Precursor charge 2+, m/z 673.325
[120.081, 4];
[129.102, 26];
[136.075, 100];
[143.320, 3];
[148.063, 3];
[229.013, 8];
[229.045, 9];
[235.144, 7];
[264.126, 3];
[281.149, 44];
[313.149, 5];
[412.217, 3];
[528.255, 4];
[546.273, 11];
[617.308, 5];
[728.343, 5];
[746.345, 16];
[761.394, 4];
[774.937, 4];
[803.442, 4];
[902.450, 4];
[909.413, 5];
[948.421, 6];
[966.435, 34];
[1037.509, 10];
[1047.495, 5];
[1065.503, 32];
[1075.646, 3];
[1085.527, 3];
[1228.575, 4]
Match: KSC[Carbamidomethyl]AVAEYGVYV, 99%
Modified residues: carbamidomethylation on C3
Chemical formula: C60H92N14O19S
Theoretical neutral mass: 1344.6384 Da
Share of listed intensity explained: 75%
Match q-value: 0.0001
Residues the ladder does not order: K1-V5
Annotation: 136.075 immonium Y; 281.149 y2; 528.255 b5-H2O; 546.273 b5; 617.308 b6; 728.343 b7-H2O; 746.345 b7; 909.413 b8; 948.421 b9-H2O; 966.435 b9; 1037.509 a10; 1047.495 b10-H2O; 1065.503 b10; 1228.575 b11

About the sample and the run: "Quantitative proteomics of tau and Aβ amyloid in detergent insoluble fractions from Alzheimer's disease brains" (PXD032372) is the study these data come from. Source species: Homo sapiens. Sample conditions: material: frontal cortex; clinical group: Alzheimer's disease. Enzyme used for proteolysis: Lys-N. Recorded with HCD fragmentation (instrument: Orbitrap Eclipse).